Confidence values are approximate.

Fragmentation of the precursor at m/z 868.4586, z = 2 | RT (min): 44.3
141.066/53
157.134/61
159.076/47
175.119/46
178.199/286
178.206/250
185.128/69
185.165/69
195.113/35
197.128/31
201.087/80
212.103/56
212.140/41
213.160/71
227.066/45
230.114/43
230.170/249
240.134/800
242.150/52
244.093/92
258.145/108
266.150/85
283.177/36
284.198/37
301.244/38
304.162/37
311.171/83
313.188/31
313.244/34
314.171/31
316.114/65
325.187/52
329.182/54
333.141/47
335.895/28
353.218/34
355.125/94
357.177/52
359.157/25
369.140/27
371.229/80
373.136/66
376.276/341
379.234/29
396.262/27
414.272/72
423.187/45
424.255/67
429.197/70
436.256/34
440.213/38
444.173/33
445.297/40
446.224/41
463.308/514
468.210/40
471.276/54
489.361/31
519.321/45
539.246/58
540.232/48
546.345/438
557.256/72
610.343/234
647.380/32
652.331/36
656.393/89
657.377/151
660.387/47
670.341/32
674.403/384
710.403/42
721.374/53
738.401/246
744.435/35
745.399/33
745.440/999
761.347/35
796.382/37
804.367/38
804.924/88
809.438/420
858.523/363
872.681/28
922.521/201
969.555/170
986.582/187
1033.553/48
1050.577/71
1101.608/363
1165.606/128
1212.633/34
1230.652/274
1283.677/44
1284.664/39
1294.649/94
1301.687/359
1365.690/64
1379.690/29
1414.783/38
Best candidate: GTVLAEDQLAQM(+15.99)SK(+229.16)
Probability: 0.99
Close rivals: none close
Modifications: oxidation on M12 and a TMT 6/10/11-plex tag on K14 | Monoisotopic mass: 1734.9025 Da | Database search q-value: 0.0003 | Protein match: Vacuolar-sorting protein SNF8 (Snf8, Q9CZ28) | Residues whose order the peaks leave open: G1-T2
Annotation: 141.066 = b2-H2O, 159.076 = b2, 230.170 = whole tag, 240.134 = b3-H2O, 258.145 = b3, 284.198 = int VLA, 313.188 = int QLA, 314.171 = int LAE, 316.114 = int AED, 353.218 = b4-H2O, 355.125 = int EDQ-H2O, 357.177 = int DQL, 371.229 = b4, 373.136 = int EDQ, 376.276 = y1, 424.255 = b5-H2O, 429.197 = int LAED, 444.173 = int AEDQ, 445.297 = y2-H2O, 463.308 = y2, 546.345 = y3-CH4SO, 610.343 = y3, 674.403 = y4-CH4SO, 721.374 = y4-NH3, 738.401 = y4, 745.440 = y5-CH4SO, 796.382 = b8-H2O, 809.438 = y5, 858.523 = y6-CH4SO, 922.521 = y6, 986.582 = y7-CH4SO, 1033.553 = y7-NH3, 1050.577 = y7, 1101.608 = y8-CH4SO, 1165.606 = y8, 1230.652 = y9-CH4SO, 1294.649 = y9, 1301.687 = y10-CH4SO, 1365.690 = y10

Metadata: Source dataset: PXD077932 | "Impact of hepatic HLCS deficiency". The sample material stems from Mus musculus. Conditions of this sample: run type: fraction series; material: liver; genotype: Hlcs floxed; time: 24 h fasted; tmt mix: eGFP-injected control and iCre-injected Hlcs liver knockout; fraction: 8. Peptides were produced with trypsin as the protease. Note that the data were acquired on Orbitrap Fusion Lumos with HCD fragmentation.